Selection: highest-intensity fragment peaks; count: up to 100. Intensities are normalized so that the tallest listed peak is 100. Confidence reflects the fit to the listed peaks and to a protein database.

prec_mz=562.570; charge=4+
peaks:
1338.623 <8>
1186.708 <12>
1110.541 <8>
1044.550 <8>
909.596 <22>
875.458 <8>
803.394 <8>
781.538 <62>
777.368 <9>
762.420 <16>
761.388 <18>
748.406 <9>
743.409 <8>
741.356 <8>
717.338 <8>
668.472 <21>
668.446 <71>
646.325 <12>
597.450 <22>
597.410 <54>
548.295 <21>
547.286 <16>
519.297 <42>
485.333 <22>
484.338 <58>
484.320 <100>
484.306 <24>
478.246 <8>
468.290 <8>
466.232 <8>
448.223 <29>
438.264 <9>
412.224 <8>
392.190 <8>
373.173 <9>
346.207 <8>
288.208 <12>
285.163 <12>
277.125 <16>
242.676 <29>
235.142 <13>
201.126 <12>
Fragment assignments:
ion	m/z
b3	285.163
y2	288.208
b4	448.223
y4	484.320
a5	519.297
b5	547.286
y5	597.410
y6	668.446
b7	761.388
y7	781.538
y8	909.596
b10-H2O	1044.550
Best match: VGQYVVDLTSFEQLALPVLR (prob. 90%)
PTMs: none
Formula: C104H167N25O30
Monoisotopic mass: 2246.2311 Da
Explained intensity: 51%
Bond coverage: 10 of 19
Species: Homo sapiens
Observed mass: 2246.251 Da
Order not fixed by the main ion series: V1-Q3, V6-D7, L8-E12, P17-V18, L19-R20

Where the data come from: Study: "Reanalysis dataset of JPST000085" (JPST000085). Organism of origin: Homo sapiens. The protease used was trypsin. The mass spectrometer was TripleTOF 5600.